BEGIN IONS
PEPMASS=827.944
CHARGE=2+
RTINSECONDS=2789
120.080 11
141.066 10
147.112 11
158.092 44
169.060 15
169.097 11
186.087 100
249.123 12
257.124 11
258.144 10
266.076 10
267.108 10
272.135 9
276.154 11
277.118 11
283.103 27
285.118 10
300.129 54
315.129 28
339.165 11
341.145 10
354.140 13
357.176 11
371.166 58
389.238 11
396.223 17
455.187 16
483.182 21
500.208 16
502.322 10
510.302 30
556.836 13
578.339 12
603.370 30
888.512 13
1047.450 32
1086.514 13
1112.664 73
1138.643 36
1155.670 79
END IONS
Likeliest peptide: NANAEPAVQR[Deamidated]TLLEK
P(correct): 0.65
Alternatives: NANAEPAVQ[Deamidated]RTLLEK (confidence 0.35)
Same sequence; the site is what is uncertain.
Protein's organism: Homo sapiens
Observed mass: 1653.873 Da
Peak assignments (first sequence):
m/z 147.112: y1
m/z 158.092: a2
m/z 169.060: b2-NH3
m/z 169.097: int PA
m/z 186.087: b2
m/z 257.124: int ANA
m/z 258.144: y2-H2O
m/z 272.135: a3
m/z 276.154: y2
m/z 283.103: b3-NH3
m/z 300.129: b3
m/z 315.129: int NAE
m/z 354.140: b4-NH3
m/z 371.166: b4
m/z 389.238: y3
m/z 396.223: int PAVQ
m/z 483.182: b5-NH3
m/z 500.208: b5
m/z 502.322: y4
m/z 578.339: y10++
m/z 603.370: y5
m/z 888.512: y7
m/z 1138.643: y10-NH3
m/z 1155.670: y10

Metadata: Organism of origin: Homo sapiens. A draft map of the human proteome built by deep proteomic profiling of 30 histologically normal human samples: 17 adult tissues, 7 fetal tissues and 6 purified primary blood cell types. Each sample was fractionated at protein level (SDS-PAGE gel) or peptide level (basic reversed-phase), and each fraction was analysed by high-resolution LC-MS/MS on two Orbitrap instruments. Recorded for this sample: clinical group: histologically normal; time: adult; material: spinal cord; extract: basic reversed-phase peptide fractionation; method: basic reversed-phase fractionation, LTQ Orbitrap Elite; fraction: 21. Peptides were generated by digestion with trypsin. Frag. method: HCD.